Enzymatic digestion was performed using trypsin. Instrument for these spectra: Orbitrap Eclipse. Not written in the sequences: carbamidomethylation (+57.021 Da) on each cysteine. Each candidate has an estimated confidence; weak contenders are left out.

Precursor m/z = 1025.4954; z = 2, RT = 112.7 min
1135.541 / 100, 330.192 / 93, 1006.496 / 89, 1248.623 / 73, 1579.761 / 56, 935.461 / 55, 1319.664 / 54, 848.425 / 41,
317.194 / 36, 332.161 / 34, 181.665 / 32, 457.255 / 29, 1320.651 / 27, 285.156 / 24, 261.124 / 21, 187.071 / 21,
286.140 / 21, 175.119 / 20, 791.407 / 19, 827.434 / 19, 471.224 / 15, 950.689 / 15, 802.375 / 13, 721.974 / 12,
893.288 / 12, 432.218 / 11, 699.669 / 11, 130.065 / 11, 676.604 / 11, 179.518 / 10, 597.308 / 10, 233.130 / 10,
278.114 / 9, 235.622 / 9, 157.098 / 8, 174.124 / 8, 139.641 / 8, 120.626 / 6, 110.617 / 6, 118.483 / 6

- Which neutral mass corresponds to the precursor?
  2048.976 Da, obtained as 2 × (m/z − 1.00728).

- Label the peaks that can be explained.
  175.12: y1, 317.19: y3, 432.22: y4, 791.41: y7, 848.43: y8, 935.46: y9, 1006.50: y10, 1135.54: y11, 1248.62: y12, 1319.66: y13, 1579.76: y15, 187.07: b2, 286.14: b3, 471.22: b5, 802.38: b8, 157.10: internal-VG, 233.13: internal-PY-CO, 261.12: internal-PY, 285.16: internal-VGQ, 332.16: internal-PYA

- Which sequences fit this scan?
  GEVGQPYAIEASGPVYDAAR
P(correct): 0.99